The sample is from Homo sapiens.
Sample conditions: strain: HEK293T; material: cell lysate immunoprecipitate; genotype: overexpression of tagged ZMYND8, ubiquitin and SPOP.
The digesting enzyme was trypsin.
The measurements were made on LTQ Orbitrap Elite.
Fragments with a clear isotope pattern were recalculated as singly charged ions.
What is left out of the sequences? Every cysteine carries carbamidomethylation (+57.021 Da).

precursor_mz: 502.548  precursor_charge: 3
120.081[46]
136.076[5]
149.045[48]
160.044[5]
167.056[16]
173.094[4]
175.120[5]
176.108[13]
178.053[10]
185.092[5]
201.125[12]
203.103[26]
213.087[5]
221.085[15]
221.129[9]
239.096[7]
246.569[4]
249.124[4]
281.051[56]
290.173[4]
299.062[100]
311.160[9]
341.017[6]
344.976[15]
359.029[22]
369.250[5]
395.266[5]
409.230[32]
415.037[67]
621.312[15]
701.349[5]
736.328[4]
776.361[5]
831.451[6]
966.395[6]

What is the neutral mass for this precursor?
1504.622 Da, calculated as (m/z − 1.00728) × 3.

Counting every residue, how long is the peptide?
It has 13 residues.

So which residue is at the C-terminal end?
Arginine, i.e. R.

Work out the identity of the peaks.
{"y1": 175.120, "y3": 409.230, "y5": 621.312, "y5 2+": 311.160, "y8": 966.395, "b2": 249.124, "a2": 221.129, "imm F": 120.081}

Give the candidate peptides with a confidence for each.
FTGSFDDDPDPHR
Match probability: 99%

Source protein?
Protein transport protein Sec16A (SEC16A, O15027), residues 1324 to 1336.

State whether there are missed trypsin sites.
No.

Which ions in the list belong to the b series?
b2.